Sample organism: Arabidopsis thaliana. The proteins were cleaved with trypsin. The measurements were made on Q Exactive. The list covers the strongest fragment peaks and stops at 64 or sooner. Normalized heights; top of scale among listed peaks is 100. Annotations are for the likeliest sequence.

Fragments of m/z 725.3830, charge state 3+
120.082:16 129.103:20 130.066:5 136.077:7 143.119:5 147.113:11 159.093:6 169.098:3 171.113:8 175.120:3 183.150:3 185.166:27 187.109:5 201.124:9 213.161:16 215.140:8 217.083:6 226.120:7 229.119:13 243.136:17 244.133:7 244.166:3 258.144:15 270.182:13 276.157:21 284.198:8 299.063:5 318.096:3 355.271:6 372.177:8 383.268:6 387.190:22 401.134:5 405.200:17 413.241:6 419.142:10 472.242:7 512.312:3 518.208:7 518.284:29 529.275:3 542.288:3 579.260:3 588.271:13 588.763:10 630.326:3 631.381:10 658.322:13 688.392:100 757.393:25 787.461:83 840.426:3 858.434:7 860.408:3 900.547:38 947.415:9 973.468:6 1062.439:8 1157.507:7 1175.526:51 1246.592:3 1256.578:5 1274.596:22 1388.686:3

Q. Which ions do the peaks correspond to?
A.
mz,ion
688.39,y6
787.46,y7
1175.53,b10
900.55,y8
518.28,y4
185.17,VI-28 internal
757.39,b6
387.19,y3-18
1274.60,b11
276.16,y2
129.10,y1-18
243.14,LE internal
405.20,y3
213.16,VI internal
258.14,y2-18
658.32,b5
588.27,b10^2+
270.18,IVG internal
229.12,b2
147.11,y1
419.14,TDSD internal
201.12,a2
284.20,GIL internal
372.18,LEE internal
215.14,LE-28 internal
171.11,GI internal
472.24,b4
858.43,b7
1157.51,b10-18
413.24,GILE internal
973.47,b8
383.27,IVGI internal
217.08,TD internal
159.09,immonium W
1256.58,b11-18
143.12,GI-28 internal
579.26,b10-18^2+
630.33,a5
318.10,DSD internal
840.43,b7-18

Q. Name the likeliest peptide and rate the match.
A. IDDKWVTDSDVIVGILEEK - 99%

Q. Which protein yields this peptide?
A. Glutathione S-transferase DHAR1, mitochondrial (DHAR1, Q9FWR4), residues 65 to 83.

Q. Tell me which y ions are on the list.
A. y1, y2, y3, y4, y6, y7 and y8.

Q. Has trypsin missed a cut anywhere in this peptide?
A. Missed sites: 1, after K4.

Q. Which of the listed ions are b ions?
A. b2, b4, b5, b6, b7, b8, b10 and b11.